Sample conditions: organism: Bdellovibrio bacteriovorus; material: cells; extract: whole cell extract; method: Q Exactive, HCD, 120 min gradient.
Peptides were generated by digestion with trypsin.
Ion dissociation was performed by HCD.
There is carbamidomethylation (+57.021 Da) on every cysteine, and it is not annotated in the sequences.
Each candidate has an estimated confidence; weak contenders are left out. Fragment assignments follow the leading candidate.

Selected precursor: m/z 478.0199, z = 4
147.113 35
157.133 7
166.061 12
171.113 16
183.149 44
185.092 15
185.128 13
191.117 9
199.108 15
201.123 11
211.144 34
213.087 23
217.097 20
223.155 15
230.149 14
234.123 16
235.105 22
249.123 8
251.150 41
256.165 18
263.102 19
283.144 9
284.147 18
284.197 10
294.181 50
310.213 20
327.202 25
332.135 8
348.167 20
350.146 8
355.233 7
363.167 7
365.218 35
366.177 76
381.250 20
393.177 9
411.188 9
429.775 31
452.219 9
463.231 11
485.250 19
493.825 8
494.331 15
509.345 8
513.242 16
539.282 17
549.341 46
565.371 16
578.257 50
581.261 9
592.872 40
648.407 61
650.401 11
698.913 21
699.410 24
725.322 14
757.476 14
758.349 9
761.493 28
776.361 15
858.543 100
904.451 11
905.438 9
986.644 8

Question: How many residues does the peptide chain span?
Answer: A total of 17 residues.

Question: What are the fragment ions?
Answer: y1 = 147.113 | internal AL-CO = 157.133 | internal VA = 171.113 | internal PL-CO = 183.149 | internal PD-CO = 185.092 | internal AL = 185.128 | internal PT = 199.108 | internal PL = 211.144 | internal PD = 213.087 | internal LH-CO = 223.155 | internal TK = 230.149 | a2 = 235.105 | internal LH = 251.150 | internal ALA = 256.165 | b2 = 263.102 | internal LVA = 284.197 | y2 = 294.181 | internal PLV = 310.213 | internal PTK = 327.202 | internal HPD = 350.146 | internal VALA = 355.233 | b6++ = 363.167 | y3 = 365.218 | internal DLH = 366.177 | y7++ = 381.250 | internal PDPT = 411.188 | y8++ = 429.775 | internal DLHP = 463.231 | a4 = 485.250 | y9++ = 493.825 | internal PLVAL = 494.331 | b4 = 513.242 | internal PDPTK = 539.282 | y5 = 549.341 | internal PLVALA = 565.371 | y11++ = 592.872 | y6 = 648.407 | y13++ = 698.913 | y13++ iso1 = 699.410 | b6 = 725.322 | y7 = 761.493 | y8 = 858.543 | y9 = 986.644

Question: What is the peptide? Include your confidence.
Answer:
1) FDLHPDPTKPLVALAFK (prob. 0.99)

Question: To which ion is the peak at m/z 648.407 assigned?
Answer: At m/z 648.407: y6, corresponding to the last 6 residues (VALAFK), charge 1+.

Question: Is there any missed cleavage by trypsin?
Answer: No site was missed.